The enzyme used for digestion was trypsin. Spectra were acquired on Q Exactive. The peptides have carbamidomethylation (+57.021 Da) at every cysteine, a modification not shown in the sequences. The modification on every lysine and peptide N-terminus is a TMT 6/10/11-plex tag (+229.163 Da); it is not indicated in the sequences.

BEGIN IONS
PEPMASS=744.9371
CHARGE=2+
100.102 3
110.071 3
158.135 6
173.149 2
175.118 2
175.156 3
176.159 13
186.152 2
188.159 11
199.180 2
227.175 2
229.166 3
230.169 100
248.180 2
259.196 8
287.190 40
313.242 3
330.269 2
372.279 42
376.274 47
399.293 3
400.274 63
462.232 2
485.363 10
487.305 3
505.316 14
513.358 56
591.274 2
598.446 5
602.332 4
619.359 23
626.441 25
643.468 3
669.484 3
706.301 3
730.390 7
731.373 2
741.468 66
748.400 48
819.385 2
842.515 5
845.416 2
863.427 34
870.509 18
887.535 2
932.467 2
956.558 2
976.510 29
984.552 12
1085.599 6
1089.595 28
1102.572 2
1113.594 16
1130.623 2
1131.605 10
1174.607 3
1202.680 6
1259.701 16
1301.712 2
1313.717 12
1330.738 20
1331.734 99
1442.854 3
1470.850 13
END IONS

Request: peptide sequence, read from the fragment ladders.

The precursor is at m/z 744.9371, its charge is 2+, and its neutral mass is 1487.860 Da.

In the y series, reading runs from the C-terminus and begins at water plus a proton (19.018):
y1 376.274: +357.256 = K(+229.16)
y2 505.316: +129.042 = E
y3 619.359: +114.043 = N
y4 748.400: +129.041 = E
y5 863.427: +115.027 = D
y6 976.510: +113.083 = L/I
y7 1089.595: +113.085 = L/I
y8 1202.680: +113.085 = L/I
Difference between MH+ and the last y ion: 286.19 = G with the terminal +229.16

b series read N-terminus first; origin at a proton (1.007):
b1 287.190: +286.183 = G with the terminal +229.16
b2 400.274: +113.084 = L/I
b3 513.358: +113.084 = L/I
b4 626.441: +113.083 = L/I
b5 741.468: +115.027 = D
b6 870.509: +129.041 = E
b7 984.552: +114.043 = N
b8 1113.594: +129.042 = E
From the final b ion to the whole peptide (MH+ minus water): 357.26 = K(+229.16)

The peptide that matches is GILLDENEK, with a calculated mass of 1487.860 Da. The mass differences alone cannot distinguish L from I.

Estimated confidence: 0.99
Matched peaks:
- 199.180: int. IL-CO
- 227.175: int. IL
- 230.169: tag ion
- 259.196: a1+
- 287.190: b1+
- 372.279: a2+
- 376.274: y1+
- 400.274: b2+
- 485.363: a3+
- 487.305: y2-H2O+
- 505.316: y2+
- 513.358: b3+
- 598.446: a4+
- 602.332: y3-NH3+
- 619.359: y3+
- 626.441: b4+
- 730.390: y4-H2O+
- 731.373: y4-NH3+
- 741.468: b5+
- 748.400: y4+
- 842.515: a6+
- 845.416: y5-H2O+
- 863.427: y5+
- 870.509: b6+
- 956.558: a7+
- 976.510: y6+
- 984.552: b7+
- 1085.599: a8+
- 1089.595: y7+
- 1113.594: b8+
- 1202.680: y8+